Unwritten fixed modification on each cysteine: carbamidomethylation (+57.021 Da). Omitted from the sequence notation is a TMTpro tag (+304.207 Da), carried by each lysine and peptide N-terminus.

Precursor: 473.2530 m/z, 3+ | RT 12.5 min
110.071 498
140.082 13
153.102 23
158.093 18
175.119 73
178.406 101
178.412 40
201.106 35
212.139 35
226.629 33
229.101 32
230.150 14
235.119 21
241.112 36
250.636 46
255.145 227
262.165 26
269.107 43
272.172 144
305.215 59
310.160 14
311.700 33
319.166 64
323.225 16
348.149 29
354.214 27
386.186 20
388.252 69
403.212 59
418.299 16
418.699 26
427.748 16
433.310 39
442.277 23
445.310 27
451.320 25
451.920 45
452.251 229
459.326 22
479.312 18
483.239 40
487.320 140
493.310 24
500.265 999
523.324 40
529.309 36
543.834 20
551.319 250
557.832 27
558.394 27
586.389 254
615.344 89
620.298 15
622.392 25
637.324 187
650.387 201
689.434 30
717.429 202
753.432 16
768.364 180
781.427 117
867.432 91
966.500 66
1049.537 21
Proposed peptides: {"M[Oxidation]VVMHPMPR": 0.99}
Molecular formula: C55[13C]7H105N15[15N]2O14S3
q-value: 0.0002
Protein match: Multifunctional protein CAD (CAD, P27708)
Position in protein: 2179-2187
Protein's organism: Homo sapiens
Neutral mass: 1416.737 Da
Order not shown by the fragments: none
Peaks accounted for:
H immonium 110.071
y1-NH3+ 158.093
y1+ 175.119
PM-CO internal 201.106
PM internal 229.101
HP internal 235.119
MH-CO internal 241.112
y4++ 250.636
y2-NH3+ 255.145
MH internal 269.107
y2+ 272.172
cleaved tag 305.215
y5++ 319.166
y3-NH3+ 386.186
y3+ 403.212
precursor-CH4SO+++ 451.920
b1+ 452.251
y4-NH3+ 483.239
b2-CH4SO+ 487.320
y4+ 500.265
a2+ 523.324
b2+ 551.319
b3-CH4SO+ 586.389
y5-NH3+ 620.298
a3+ 622.392
y5+ 637.324
b3+ 650.387
b4-CH4SO+ 717.429
a4+ 753.432
y6+ 768.364
b4+ 781.427
y7+ 867.432
y8+ 966.500

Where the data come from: The sample is from Homo sapiens. Peptides were produced with trypsin as the protease. The spectra come from Orbitrap Fusion Lumos, and fragmentation was by HCD.